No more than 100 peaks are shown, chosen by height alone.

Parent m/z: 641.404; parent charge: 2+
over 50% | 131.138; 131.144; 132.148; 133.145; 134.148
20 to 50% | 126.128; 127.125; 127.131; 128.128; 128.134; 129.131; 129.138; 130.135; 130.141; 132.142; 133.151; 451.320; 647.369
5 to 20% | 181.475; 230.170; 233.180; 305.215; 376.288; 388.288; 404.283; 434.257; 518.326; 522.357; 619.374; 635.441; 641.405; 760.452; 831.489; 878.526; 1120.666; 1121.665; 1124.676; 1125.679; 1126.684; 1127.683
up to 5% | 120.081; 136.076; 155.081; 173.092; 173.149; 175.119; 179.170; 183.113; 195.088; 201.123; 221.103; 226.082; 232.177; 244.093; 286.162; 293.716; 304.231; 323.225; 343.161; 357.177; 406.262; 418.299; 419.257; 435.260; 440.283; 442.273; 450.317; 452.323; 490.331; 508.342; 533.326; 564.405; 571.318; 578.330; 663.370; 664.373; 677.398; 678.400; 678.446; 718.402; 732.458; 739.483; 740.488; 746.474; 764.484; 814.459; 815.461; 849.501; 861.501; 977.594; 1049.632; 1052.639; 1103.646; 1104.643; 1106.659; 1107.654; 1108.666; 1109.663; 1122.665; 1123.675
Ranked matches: {"[+304.2071]-VEAGGLK[+304.2071]": 0.80}
Fragment matches: reporter at 133.145, reporter at 131.144, reporter at 132.148, reporter at 134.148, reporter at 131.138, reporter at 132.142, reporter at 130.141, reporter at 130.135, reporter at 133.151, reporter at 129.138, reporter at 128.128, reporter at 128.134, reporter at 127.131, reporter at 127.125, reporter at 126.128, reporter at 129.131, y1 at 451.320, cleaved tag at 305.215, b1 at 404.283, p²⁺ at 641.405, a1 at 376.288, y6 at 878.526, b6 at 831.489, y5-NH3 at 732.458, b5 at 718.402, y1 M+1 at 452.323, b2 at 533.326, y6-NH3 at 861.501, y2 at 564.405, y4 at 678.446

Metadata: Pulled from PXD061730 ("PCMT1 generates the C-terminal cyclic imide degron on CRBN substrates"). Species listed for the study: Homo sapiens and Mus musculus. Experimental condition: run type: fraction series; material: hippocampus; tmt channels: wild type and Crbn knockout mice (4 each); fraction: 7. The protein sample was treated with trypsin for digestion. Measured on Orbitrap Eclipse (HCD).